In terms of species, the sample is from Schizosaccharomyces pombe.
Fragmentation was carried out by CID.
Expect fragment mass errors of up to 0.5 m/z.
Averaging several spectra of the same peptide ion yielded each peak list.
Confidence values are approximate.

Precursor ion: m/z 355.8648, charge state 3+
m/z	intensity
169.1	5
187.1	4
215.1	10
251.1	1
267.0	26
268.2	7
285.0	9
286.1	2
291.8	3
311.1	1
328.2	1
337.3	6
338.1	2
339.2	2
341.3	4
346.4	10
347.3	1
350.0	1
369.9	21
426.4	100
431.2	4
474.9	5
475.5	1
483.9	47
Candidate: VDIGVHVNGR
Match probability: 0.99
Modifications: none
Share of listed intensity explained: 74%
Species: Schizosaccharomyces pombe
Ions assigned: 426.4 [y8^2+]; 483.9 [y9^2+]; 369.9 [y7^2+]; 346.4 [y3]; 215.1 [b2]; 474.9 [y9-H2O^2+]; 341.3 [y6^2+]; 187.1 [a2]; 291.8 [y5^2+]